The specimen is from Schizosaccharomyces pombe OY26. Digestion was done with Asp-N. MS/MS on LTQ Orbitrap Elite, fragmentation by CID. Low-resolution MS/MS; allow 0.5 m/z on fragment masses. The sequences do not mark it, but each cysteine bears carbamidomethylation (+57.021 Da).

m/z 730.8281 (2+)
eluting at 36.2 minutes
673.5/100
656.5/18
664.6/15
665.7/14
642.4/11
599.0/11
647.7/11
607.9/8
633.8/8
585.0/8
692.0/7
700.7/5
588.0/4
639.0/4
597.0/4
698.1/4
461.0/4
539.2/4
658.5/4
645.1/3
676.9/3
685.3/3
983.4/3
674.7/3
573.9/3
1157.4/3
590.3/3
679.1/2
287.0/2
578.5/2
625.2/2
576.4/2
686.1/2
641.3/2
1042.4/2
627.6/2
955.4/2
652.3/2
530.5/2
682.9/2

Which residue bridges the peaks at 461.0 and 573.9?
The residue mass of leucine or isoleucine (L/I) is 113.1, which matches the gap of 112.9.

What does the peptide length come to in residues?
Number of residues: 13.

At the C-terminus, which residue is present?
M = methionine.

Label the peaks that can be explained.
287.0,y2 +HM
461.0,y4 +SS
573.9,y5 +I
673.5,y12++
656.5,b12++
983.4,b9-NH3
1157.4,b11-NH3
647.7,b12-NH3++ or b12-H2O++
664.6,y12-H2O++ or y12-NH3++

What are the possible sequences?
DGRRCGNAISSHM, near certain, 99%

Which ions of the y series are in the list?
y2, y4, y5 and y12.

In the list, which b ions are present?
b12.

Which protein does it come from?
Putative aldehyde dehydrogenase-like protein C9E9.09c (SPAC9E9.09c, O14293), residues 226 to 238.